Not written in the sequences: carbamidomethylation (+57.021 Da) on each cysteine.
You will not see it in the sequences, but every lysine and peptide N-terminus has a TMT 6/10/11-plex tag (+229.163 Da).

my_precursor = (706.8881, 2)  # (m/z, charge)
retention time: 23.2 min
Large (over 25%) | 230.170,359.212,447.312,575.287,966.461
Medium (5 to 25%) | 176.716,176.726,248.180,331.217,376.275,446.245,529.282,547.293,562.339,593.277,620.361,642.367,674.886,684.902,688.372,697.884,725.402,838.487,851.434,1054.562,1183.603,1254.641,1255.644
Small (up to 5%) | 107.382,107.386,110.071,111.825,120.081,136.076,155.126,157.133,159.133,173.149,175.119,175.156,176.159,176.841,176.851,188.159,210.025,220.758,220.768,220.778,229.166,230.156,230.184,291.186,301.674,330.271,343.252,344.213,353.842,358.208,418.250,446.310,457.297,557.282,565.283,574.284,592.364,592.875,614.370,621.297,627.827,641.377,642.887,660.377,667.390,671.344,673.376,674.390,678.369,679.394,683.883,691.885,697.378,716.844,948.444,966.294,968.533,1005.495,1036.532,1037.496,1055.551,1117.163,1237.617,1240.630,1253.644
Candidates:
* ESEIYDAK (high)
PTMs: only the fixed ones
Monoisotopic mass: 1411.7601 Da
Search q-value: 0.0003
Residues whose order the peaks leave open: none
Fragment matches: 136.08 = Y immonium, 230.17 = whole tag, 331.22 = a1+, 359.21 = b1+, 376.28 = y1+, 418.25 = a2+, 446.25 = b2+, 447.31 = y2+, 547.29 = a3+, 557.28 = b3-H2O+, 562.34 = y3+, 575.29 = b3+, 660.38 = a4+, 688.37 = b4+, 697.88 = precursor-H2O++, 725.40 = y4+, 838.49 = y5+, 851.43 = b5+, 948.44 = b6-H2O+, 966.46 = b6+, 1037.50 = b7+, 1054.56 = y7+

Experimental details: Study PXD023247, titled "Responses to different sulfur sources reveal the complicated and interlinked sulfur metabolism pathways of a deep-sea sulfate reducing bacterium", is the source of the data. Sample from Oceanidesulfovibrio marinus. The sample: run type: fraction series; strain: CS1; material: cells. The digesting enzyme was trypsin. Instrument used: Q Exactive Plus. Fragmentation used: HCD.